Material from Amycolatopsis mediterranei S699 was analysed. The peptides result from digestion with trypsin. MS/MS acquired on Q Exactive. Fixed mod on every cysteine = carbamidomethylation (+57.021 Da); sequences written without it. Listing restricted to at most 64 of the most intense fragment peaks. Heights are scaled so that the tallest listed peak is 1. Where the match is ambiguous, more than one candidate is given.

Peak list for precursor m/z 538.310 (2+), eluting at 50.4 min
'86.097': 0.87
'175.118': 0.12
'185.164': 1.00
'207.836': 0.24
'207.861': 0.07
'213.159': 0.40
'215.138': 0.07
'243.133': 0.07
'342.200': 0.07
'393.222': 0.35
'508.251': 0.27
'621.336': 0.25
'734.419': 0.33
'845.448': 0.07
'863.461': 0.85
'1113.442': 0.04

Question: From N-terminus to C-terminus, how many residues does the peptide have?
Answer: Length: 9 residues.

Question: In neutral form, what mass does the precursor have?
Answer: Result 1074.605 Da; calc: (m/z − 1.00728) × 2.

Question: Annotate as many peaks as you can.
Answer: {"175.118": "y1", "393.222": "y3", "508.251": "y4", "621.336": "y5", "734.419": "y6", "863.461": "y7", "213.159": "b2", "342.200": "b3", "845.448": "y7-H2O", "185.164": "a2", "215.138": "internal-IE-CO", "243.133": "internal-IE", "86.097": "Imm-L/I"}

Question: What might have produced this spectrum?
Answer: VIELIDAFR 0.99

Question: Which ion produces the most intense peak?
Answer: The ion at m/z 185.164 is a2, corresponding to the first 2 residues (VI), charge 1+, minus CO.

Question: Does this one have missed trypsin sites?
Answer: No, none.

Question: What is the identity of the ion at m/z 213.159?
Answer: m/z 213.159 is due to b2, that is, the first 2 residues (VI), charge 1+.

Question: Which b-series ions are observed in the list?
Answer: b2 and b3.